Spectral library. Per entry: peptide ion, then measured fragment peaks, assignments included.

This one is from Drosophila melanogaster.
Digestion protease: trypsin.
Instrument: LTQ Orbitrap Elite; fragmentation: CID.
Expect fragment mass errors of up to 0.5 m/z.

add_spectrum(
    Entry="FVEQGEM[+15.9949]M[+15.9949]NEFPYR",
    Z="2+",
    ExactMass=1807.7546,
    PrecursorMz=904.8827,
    peaks=[(435.4,100,"y3"),(582.4,70,"y4"),(1306.6,30),(708.7,28),(1305.7,24,"y10"),(583.4,22,"y4 13C"),(873.1,21),(1375.6,21),(436.5,20,"y3 13C"),(963.4,18),(782.5,16),(873.9,14),(789.4,14),(1357.6,14,"b11-NH3"),(972.6,14,"y7"),(677.1,12),(1227.6,12,"b10"),(1635.9,11),(717.4,11,"y11++"),(773.6,10),(984.5,10,"b8"),(1374.8,10,"b11"),(1243.9,10),(1094.5,10),(870.7,10),(864.2,10),(770.2,10),(1358.6,10,"b11-NH3 13C"),(1085.5,9),(1055.6,9),(1119.6,9,"y8"),(546.4,9),(740.6,8),(1081.8,8),(718.0,8),(685.6,8),(1563.0,8),(755.6,7),(829.3,7),(871.8,7)]
)
Estimated probability: 0.99

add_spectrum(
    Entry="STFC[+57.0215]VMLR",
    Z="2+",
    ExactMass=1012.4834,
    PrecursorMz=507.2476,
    peaks=[(413.3,100,"y6++"),(678.5,75,"y5"),(825.5,65,"y6"),(518.3,61,"y4"),(419.4,51,"y3"),(318.3,22,"b3-H2O"),(308.3,15,"a3"),(458.8,12),(288.4,11,"y2"),(463.5,11),(478.3,9,"b4-H2O"),(175.2,9,"y1"),(189.1,8,"b2"),(577.3,8,"b5-H2O"),(468.6,7),(471.0,6),(726.5,6,"b6"),(479.4,6),(462.4,5),(460.2,5),(394.4,5),(339.5,5),(821.5,4,"b7-H2O"),(679.5,4,"y5 13C"),(221.2,4),(826.6,4,"y6 13C"),(671.5,3),(434.6,3),(476.4,3),(449.5,3),(472.7,3),(604.0,3),(335.4,3),(165.2,3),(708.6,3),(161.2,3,"a2"),(291.2,3),(280.3,3),(353.4,3),(595.3,3,"b5")]
)
Estimated probability: 0.99